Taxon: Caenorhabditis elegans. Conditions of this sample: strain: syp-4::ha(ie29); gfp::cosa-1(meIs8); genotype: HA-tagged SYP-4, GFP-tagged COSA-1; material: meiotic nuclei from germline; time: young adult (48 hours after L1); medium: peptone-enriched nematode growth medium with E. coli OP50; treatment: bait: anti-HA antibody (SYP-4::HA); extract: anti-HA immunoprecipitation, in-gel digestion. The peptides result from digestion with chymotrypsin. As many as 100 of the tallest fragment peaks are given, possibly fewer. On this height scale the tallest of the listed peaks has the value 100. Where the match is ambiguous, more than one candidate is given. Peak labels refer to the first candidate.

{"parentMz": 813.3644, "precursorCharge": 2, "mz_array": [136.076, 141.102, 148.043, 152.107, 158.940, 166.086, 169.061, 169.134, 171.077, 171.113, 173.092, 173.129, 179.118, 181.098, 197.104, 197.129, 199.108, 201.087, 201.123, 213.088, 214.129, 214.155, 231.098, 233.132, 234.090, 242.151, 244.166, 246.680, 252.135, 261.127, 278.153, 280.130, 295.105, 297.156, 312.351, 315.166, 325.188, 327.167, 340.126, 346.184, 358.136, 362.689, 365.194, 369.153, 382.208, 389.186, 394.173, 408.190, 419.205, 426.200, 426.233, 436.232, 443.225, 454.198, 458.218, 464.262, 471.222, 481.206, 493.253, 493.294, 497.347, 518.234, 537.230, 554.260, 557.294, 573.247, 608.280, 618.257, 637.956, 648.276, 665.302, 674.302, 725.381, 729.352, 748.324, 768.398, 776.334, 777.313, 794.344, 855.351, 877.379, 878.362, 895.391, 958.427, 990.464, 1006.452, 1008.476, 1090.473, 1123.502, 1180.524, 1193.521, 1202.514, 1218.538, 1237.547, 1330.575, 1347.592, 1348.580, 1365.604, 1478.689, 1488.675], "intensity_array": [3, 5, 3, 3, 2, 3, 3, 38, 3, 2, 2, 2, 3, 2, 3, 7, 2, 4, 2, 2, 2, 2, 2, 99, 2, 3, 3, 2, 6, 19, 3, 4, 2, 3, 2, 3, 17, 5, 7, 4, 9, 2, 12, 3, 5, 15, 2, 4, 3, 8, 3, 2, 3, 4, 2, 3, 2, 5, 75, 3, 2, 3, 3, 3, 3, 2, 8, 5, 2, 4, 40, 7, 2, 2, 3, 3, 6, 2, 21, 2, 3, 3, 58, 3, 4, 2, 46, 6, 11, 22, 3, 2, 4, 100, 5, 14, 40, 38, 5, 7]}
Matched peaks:
| m/z | ion |
|---|---|
| 166.086 | y1 |
| 280.130 | y3 |
| 436.232 | y4 |
| 493.253 | y5 |
| 608.280 | y6 |
| 665.302 | y7 |
| 794.344 | y8 |
| 895.391 | y9 |
| 1008.476 | y10 |
| 1123.502 | y11 |
| 1180.524 | y12 |
| 1237.547 | y13 |
| 1365.604 | y14 |
| 1478.689 | y15 |
| 261.127 | b2 |
| 389.186 | b3 |
| 618.257 | b6 |
| 419.205 | y4-NH3 |
| 648.276 | y7-NH3 |
| 776.334 | y8-H2O |
| 777.313 | y8-NH3 |
| 877.379 | y9-H2O |
| 878.362 | y9-NH3 |
| 990.464 | y10-H2O |
| 1347.592 | y14-H2O |
| 1348.580 | y14-NH3 |
| 674.302 | y14-H2O^2+ |
| 197.129 | b2-CH4SO |
| 325.188 | b3-CH4SO |
| 382.208 | b4-CH4SO |
| 554.260 | b6-CH4SO |
| 233.132 | a2 |
| 213.088 | int TE-H2O |
| 214.129 | int GR |
| 214.155 | int IQ-CO |
| 231.098 | int TE |
| 242.151 | int IQ |
| 358.136 | int QGGD |
Likeliest peptide: M[Oxidation]IQGGDITEGDGRGGF
ID confidence: 99%
PTMs: oxidation on M1
Chemical formula: C66H104N20O26S
Theoretical neutral mass: 1624.7151 Da
Precursor error: -0.5 ppm
Matched intensity: 75%
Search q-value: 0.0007
Species: Caenorhabditis elegans
Precursor neutral mass: 1624.714 Da
Stretches of unproven order: none